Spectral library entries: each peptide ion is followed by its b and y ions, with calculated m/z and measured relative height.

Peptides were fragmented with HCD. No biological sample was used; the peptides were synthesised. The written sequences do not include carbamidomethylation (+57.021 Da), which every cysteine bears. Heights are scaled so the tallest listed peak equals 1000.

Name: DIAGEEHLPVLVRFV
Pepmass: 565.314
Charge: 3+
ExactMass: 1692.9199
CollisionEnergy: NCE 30
peaks:
  118.086: 7  # y1
  229.118: 203  # b2
  265.155: 3  # y2
  300.155: 30  # b3
  317.208: 5  # y5(2+)
  357.177: 4  # b4
  376.664: 4  # b7(2+)
  415.268: 30  # y7(2+)
  421.256: 29  # y3
  520.324: 45  # y4
  540.340: 29  # y9(2+)
  604.861: 27  # y10(2+)
  633.408: 70  # y5
  669.382: 18  # y11(2+)
  697.893: 230  # y12(2+)
  732.477: 18  # y6
  733.412: 1000  # y13(2+)
  752.321: 13  # b7
  789.954: 3  # y14(2+)
  829.529: 372  # y7
  865.405: 19  # b8
  942.614: 55  # y8
  1061.526: 4  # b10
  1079.672: 11  # y9
  1208.715: 3  # y10

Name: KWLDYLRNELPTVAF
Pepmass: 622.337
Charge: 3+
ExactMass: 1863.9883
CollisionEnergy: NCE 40
peaks:
  166.086: 1000  # y1
  237.123: 318  # y2
  315.182: 58  # b2
  428.266: 41  # b3
  543.293: 44  # b4
  545.296: 34  # b8(2+)
  609.817: 318  # b9(2+)
  666.359: 283  # b10(2+)
  714.885: 57  # b11(2+)
  765.409: 54  # b12(2+)
  975.541: 19  # b7
  1218.627: 98  # b9
  1331.711: 68  # b10

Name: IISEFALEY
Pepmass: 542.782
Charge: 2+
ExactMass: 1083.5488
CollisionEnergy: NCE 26
peaks:
  182.081: 1000  # y1
  227.175: 979  # b2
  311.124: 83  # y2
  661.356: 291  # b6
  774.440: 170  # b7
  903.482: 159  # b8

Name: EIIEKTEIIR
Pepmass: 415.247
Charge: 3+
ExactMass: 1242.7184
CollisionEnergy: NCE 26
peaks:
  175.119: 152  # y1
  201.147: 32  # y3(2+)
  243.134: 140  # b2
  288.203: 169  # y2
  380.240: 441  # y6(2+)
  401.287: 230  # y3
  444.761: 545  # y7(2+)
  501.303: 1000  # y8(2+)
  530.330: 154  # y4
  557.845: 38  # y9(2+)
  613.356: 44  # b5
  631.377: 339  # y5
  759.472: 147  # y6
  888.515: 48  # y7